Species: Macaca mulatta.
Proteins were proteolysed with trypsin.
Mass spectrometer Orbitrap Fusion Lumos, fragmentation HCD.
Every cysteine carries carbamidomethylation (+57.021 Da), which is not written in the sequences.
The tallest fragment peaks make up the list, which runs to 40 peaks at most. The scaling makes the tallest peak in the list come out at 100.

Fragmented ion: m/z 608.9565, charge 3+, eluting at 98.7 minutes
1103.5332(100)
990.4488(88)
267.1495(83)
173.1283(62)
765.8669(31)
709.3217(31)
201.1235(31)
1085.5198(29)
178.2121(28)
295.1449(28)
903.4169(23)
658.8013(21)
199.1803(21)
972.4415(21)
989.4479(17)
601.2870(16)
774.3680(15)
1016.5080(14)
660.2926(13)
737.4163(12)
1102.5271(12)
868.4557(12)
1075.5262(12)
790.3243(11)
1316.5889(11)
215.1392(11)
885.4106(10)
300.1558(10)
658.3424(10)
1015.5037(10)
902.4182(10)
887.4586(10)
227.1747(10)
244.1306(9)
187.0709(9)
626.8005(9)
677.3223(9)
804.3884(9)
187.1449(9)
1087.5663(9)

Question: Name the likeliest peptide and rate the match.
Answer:
1. FFLTN(+0.98)GEM(+15.99)MTFDKVK (very likely, 90%)
2. FFLTN(+0.98)GEMM(+15.99)TFDKVK (long shot, 10%)
Too few site-determining ions to place the modification firmly.

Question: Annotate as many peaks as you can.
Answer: 267.1495 [a(2)] | 295.1449 [b(2)] | 601.2870 [y(10)^2+] | 626.8005 [y(11)-CH4SO^2+] | 658.8013 [y(11)^2+] | 677.3223 [y(12)-CH4SO^2+] | 709.3217 [y(12)^2+] | 737.4163 [y(6)] | 765.8669 [y(13)^2+] | 868.4557 [y(7)] | 1015.5037 [y(8)] | 1316.5889 [y(11)]

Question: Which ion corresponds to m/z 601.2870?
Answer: For m/z 601.2870, the assignment is y(10)^2+: the last 10 residues (GEMMTFDKVK), charge 2+.

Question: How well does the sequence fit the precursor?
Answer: The theoretical m/z is 608.9564, which gives an error of +0.2 ppm.